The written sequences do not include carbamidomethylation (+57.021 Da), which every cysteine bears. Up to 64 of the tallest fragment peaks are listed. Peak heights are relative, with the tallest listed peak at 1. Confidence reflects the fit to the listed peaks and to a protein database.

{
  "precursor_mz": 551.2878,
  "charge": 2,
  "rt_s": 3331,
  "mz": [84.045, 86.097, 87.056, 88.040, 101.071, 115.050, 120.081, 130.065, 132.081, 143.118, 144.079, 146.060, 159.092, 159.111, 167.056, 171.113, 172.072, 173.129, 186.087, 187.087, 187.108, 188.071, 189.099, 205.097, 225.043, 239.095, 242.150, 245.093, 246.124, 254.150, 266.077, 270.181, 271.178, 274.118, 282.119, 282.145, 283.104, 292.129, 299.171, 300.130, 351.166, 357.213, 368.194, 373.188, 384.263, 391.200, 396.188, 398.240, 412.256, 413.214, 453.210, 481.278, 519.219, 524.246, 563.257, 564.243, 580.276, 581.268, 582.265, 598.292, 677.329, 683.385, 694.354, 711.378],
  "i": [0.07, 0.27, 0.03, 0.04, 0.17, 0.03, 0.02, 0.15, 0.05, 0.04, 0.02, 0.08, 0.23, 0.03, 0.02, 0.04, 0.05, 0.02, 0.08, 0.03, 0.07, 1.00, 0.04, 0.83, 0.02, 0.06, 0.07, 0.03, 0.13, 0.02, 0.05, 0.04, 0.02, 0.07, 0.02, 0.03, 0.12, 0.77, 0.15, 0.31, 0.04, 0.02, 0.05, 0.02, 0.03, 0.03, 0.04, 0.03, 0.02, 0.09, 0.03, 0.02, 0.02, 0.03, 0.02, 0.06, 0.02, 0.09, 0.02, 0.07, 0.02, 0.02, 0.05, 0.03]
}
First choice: NGQLQGIVSW [secure, 99%]
Modifications: none
Explained intensity: 65%
Bonds covered: 7 of 9
Cleavage: one end was not made by the enzyme
Stretches of unproven order: N1-G2, Q5-G6
What each peak is: immonium Q-NH3 84.045, immonium L/I 86.097, a1 87.056, immonium Q 101.071, internal GI-CO 143.118, a2 144.079, immonium W 159.092, internal VS-CO 159.111, internal GI 171.113, b2 172.072, internal GQ 186.087, y1-H2O 187.087, internal VS 187.108, y1 205.097, internal QL 242.150, internal GIV 270.181, y2-H2O 274.118, b3-H2O 282.119, b3-NH3 283.104, y2 292.129, internal GQL 299.171, b3 300.130, internal GIVS 357.213, y3-H2O 373.188, y3 391.200, b4-NH3 396.188, internal QGIV 398.240, internal LQGI 412.256, b4 413.214, b5-NH3 524.246, b6-NH3 581.268, b6 598.292, a7 683.385, b7-NH3 694.354, b7 711.378

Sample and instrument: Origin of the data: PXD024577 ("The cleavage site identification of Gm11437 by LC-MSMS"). Species sampled: Mus musculus. Recorded for this sample: strain: Sf9 cells; material: purified protein from culture medium (gel band); genotype: expression of mouse Gm11437-FLAG-His; extract: in-gel digestion. Digestion of the proteins employed chymotrypsin. Instrument | Q Exactive.